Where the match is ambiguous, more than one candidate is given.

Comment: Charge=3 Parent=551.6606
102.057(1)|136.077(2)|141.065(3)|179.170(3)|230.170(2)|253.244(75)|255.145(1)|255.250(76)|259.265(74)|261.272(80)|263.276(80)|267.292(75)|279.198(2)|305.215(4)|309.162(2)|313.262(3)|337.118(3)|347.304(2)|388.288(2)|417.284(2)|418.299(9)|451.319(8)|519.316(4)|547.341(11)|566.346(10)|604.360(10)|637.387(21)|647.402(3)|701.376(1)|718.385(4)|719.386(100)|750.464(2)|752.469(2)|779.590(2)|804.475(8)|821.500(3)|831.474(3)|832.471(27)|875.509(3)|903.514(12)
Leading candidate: [+304.2071]-LEGDLALADK[+304.2071]
Reliability: 99%
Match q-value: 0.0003 | Species: Cricetulus griseus | Neutral mass: 1651.960 Da
Interpreted peaks: 451.32 = y1; 566.35 = y2; 637.39 = y3; 750.46 = y4; 821.50 = y5; 418.30 = b1; 547.34 = b2; 604.36 = b3; 719.39 = b4; 832.47 = b5; 903.51 = b6; 804.48 = y5-17; 701.38 = b4-18; 875.51 = a6; 305.22 = intact tag

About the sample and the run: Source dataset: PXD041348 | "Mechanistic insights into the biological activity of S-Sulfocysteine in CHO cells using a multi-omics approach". Organism of origin: Cricetulus griseus. Protease for the digest: trypsin. The instrument used was timsTOF Pro.